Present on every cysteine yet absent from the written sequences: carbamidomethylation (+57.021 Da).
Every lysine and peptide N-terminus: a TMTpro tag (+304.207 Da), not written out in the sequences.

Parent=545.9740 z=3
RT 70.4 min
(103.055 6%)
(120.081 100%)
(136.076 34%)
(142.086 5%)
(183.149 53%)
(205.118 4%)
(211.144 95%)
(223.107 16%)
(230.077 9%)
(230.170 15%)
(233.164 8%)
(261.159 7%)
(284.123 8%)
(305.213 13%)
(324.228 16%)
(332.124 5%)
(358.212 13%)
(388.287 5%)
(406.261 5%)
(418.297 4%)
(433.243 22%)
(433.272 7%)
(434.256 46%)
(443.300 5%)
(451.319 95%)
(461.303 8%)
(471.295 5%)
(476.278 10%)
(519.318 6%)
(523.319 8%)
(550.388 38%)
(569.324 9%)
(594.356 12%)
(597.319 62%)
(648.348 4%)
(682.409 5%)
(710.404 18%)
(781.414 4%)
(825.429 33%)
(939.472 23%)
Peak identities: 451.319 (y1 +K) | 550.388 (y2 +V) | 434.256 (b1 +E) | 597.319 (b2 +Y) | 710.404 (b3 +I) | 825.429 (b4 +D) | 939.472 (b5 +N) | 569.324 (a2) | 682.409 (a3) | 230.077 (int DN) | 120.081 (imm F) | 136.076 (imm Y) | 305.213 (tag ion)
First choice: EYIDNFVK
Probability: 90%
Not ruled out: none close
PTMs: only the fixed ones
Theoretical neutral mass: 1634.9165 Da
Backbone bonds with an ion: 7 of 7
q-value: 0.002
Neutral mass: 1634.900 Da
Stretches of unproven order: none

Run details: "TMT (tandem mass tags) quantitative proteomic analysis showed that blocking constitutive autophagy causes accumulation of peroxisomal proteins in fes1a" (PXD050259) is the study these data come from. The origin of the sample is Arabidopsis thaliana. Experimental condition: material: seedlings; medium: MS solid medium. The enzyme used for digestion was trypsin. Fragment spectra were generated by HCD and measured on Q Exactive HF.